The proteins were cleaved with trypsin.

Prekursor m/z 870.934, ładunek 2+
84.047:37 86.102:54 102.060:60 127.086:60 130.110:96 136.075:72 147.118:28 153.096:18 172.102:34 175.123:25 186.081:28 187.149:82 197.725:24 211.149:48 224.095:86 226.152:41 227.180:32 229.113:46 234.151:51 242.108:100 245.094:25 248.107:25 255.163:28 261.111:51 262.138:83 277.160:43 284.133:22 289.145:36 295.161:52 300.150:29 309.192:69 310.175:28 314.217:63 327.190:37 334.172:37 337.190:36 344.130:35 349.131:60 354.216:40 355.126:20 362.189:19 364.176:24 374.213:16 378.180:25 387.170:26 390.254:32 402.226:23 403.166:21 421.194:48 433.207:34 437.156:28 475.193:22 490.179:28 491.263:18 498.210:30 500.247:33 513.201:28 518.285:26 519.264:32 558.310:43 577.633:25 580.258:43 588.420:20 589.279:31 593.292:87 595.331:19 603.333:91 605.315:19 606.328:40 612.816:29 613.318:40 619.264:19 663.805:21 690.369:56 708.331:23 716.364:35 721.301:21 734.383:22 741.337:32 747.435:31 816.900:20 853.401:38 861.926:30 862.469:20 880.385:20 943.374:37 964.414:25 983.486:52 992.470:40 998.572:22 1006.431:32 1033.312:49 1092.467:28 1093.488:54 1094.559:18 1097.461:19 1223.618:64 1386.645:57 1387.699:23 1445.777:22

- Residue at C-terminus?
  Lysine, written K.

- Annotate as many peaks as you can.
  84.047 -> E-H2O immonium, 127.086 -> a2, 136.075 -> Y immonium, 147.118 -> y1, 224.095 -> b3-H2O, 242.108 -> b3, 262.138 -> y2, 337.190 -> b4-H2O, 500.247 -> b5-H2O, 603.333 -> y5, 613.318 -> b6-H2O, 690.369 -> y6, 853.401 -> y7, 861.926 -> precursor-H2O++, 1093.488 -> y9-NH3, 1223.618 -> y10, 1386.645 -> y11

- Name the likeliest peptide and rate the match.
  GPSLYLQEYSIIDDK
Probability: 99%
Next best: none

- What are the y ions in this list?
  y1, y2, y5, y6, y7, y10 and y11.

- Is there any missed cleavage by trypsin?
  Missed sites: 0.